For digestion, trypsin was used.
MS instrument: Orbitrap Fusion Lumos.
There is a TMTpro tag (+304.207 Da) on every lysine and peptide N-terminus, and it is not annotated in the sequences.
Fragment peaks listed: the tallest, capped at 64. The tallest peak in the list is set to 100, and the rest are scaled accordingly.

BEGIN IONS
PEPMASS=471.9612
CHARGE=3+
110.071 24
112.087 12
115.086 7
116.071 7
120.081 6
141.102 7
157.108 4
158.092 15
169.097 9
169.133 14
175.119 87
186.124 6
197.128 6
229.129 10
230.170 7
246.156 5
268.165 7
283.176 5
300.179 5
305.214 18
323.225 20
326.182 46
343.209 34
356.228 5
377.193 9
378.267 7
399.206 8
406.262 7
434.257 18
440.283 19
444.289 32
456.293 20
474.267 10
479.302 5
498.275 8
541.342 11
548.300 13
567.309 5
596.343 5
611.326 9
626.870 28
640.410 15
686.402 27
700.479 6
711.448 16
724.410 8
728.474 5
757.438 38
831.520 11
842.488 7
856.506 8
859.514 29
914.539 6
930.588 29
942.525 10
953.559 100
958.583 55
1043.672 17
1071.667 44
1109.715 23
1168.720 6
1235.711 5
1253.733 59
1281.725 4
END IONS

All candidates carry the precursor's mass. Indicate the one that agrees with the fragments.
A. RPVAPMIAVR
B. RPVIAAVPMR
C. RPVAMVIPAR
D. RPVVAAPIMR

C fits best. Matched ions (b and y): 6 for A, 4 for B, 13 for C and 4 for D.

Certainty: 99%
Identified fragments: 112.087 (imm. R-NH3), 141.102 (int PA-CO), 157.108 (y1-H2O), 158.092 (y1-NH3), 169.097 (int PA), 169.133 (int PV-CO), 175.119 (y1), 197.128 (int PV), 229.129 (y2-NH3), 246.156 (y2), 268.165 (int PVA), 305.214 (whole tag), 326.182 (y3-NH3), 343.209 (y3), 356.228 (b4-NH3²⁺), 399.206 (int PVAM), 456.293 (y4), 498.275 (int PVAMV), 541.342 (b2-NH3), 640.410 (b3-NH3), 686.402 (y6), 700.479 (a4), 711.448 (b4-NH3), 728.474 (b4), 757.438 (y7), 831.520 (a5), 842.488 (b5-NH3), 856.506 (y8), 859.514 (b5), 930.588 (a6), 953.559 (y9), 958.583 (b6), 1043.672 (a7), 1071.667 (b7), 1168.720 (b8)